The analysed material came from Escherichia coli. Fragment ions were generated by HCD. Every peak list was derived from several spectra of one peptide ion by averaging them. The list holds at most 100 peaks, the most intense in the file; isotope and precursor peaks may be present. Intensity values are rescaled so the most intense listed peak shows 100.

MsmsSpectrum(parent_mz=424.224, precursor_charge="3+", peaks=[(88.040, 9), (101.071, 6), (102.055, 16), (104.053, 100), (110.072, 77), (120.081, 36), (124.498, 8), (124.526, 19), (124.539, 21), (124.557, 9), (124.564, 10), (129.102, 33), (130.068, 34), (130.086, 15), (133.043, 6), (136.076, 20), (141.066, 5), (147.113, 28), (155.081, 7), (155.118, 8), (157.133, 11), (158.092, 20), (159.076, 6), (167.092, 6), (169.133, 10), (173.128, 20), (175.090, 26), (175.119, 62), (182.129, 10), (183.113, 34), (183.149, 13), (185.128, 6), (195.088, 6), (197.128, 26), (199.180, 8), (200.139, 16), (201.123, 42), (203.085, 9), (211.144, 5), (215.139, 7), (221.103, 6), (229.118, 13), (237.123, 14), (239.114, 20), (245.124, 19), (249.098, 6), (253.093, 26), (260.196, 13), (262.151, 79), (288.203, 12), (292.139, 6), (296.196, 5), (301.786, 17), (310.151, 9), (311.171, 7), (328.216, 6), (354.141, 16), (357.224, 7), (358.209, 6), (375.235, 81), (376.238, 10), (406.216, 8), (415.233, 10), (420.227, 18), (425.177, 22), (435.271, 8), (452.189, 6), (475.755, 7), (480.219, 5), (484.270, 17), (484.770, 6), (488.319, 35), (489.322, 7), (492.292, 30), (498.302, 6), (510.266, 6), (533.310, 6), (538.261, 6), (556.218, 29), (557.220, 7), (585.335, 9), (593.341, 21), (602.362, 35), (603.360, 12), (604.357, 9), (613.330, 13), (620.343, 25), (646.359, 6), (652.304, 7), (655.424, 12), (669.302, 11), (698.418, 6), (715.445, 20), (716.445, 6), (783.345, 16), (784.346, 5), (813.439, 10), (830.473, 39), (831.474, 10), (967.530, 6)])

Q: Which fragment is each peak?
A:
m/z 175.119: y1+ +R
m/z 262.151: y2+ +S
m/z 375.235: y3+ +I
m/z 488.319: y4+ +L
m/z 602.362: y5+ +N
m/z 715.445: y6+ +I
m/z 830.473: y7+ +D
m/z 967.530: y8+ +H
m/z 484.270: y8++
m/z 203.085: b2+ +MA
m/z 556.218: b5+ +THD
m/z 669.302: b6+ +I
m/z 783.345: b7+ +N
m/z 158.092: y1-NH3+
m/z 245.124: y2-NH3+
m/z 357.224: y3-H2O+
m/z 358.209: y3-NH3+
m/z 585.335: y5-NH3+
m/z 698.418: y6-NH3+
m/z 813.439: y7-NH3+
m/z 475.755: y8-NH3++
m/z 175.090: a2+
m/z 173.128: int. IS-CO
m/z 183.113: int. IS-H2O
m/z 201.123: int. IS
m/z 221.103: int. TH-H2O
m/z 229.118: int. DI
m/z 239.114: int. TH
m/z 253.093: int. HD
m/z 292.139: int. ATH-H2O
m/z 310.151: int. ATH
m/z 354.141: int. THD
m/z 425.177: int. ATHD
m/z 480.219: int. HDIN
m/z 88.040: D immonium
m/z 104.053: M immonium
m/z 110.072: H immonium
m/z 376.238: y3+ M+1
m/z 484.770: y8++ M+1
m/z 489.322: y4+ M+1
m/z 557.220: b5+ M+1
m/z 603.360: y5+ M+1
m/z 604.357: y5+ M+2
m/z 716.445: y6+ M+1
m/z 784.346: b7+ M+1
m/z 831.474: y7+ M+1

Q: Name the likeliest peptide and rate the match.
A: MATHDINLISR, 99%

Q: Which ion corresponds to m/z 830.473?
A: The annotation at m/z 830.473 is y7+, which stands for the last 7 residues (DINLISR), charge 1+.